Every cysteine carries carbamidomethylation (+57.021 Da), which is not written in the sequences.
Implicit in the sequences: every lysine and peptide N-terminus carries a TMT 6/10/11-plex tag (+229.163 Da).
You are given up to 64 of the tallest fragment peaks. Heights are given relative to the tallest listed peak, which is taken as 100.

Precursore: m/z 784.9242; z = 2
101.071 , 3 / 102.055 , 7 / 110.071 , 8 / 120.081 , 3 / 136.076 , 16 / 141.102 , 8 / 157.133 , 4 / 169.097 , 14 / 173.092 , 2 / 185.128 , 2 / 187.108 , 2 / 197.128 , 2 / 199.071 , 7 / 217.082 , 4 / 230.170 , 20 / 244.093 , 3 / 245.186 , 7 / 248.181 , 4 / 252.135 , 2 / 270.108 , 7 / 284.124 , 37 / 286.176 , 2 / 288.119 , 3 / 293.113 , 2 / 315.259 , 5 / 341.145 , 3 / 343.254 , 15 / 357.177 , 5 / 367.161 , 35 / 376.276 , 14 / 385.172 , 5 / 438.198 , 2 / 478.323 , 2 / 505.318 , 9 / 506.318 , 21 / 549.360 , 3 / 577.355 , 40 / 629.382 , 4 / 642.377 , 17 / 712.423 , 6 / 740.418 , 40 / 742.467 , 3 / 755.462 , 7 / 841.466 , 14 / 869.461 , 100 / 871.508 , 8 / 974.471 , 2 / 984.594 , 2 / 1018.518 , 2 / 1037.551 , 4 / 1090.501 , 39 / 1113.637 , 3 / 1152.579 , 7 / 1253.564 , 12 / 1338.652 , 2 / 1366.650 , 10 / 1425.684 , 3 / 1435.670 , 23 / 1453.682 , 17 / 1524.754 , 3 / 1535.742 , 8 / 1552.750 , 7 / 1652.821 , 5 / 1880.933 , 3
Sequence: LYAYEPADTALL 99%
Molecular formula: C71[13C]4H114N13[15N]O22; Calculated mass: 1567.8337 Da; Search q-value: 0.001; Protein's organism: Homo sapiens; Peptide ends: one end was not made by the enzyme
Explained peaks:
E immonium	102.055
Y immonium	136.076
intact tag	230.170
y2	245.186
int. ADT-H2O	270.108
int. PAD	284.124
int. TAL	286.176
int. ADT	288.119
a1	315.259
b1	343.254
int. PADT	385.172
a2	478.323
b2	506.318
a3	549.360
b3	577.355
a4	712.423
b4	740.418
a5	841.466
b5	869.461
b7	1037.551
b8	1152.579

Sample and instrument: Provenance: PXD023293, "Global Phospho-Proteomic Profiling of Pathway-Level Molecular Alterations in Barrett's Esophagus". The biological material was derived from Homo sapiens. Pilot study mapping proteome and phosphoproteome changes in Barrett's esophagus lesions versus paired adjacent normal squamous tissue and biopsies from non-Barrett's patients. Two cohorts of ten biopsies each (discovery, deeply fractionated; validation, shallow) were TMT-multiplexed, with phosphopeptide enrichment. The sample: material: esophageal biopsy; multiplexed: Barrett's esophagus, paired adjacent normal and non-Barrett's control biopsies. Cleaved with trypsin. Run on Q Exactive HF-X. Peaks come from MaxQuant's processed lists, in which most multiply charged fragments are given as 1+.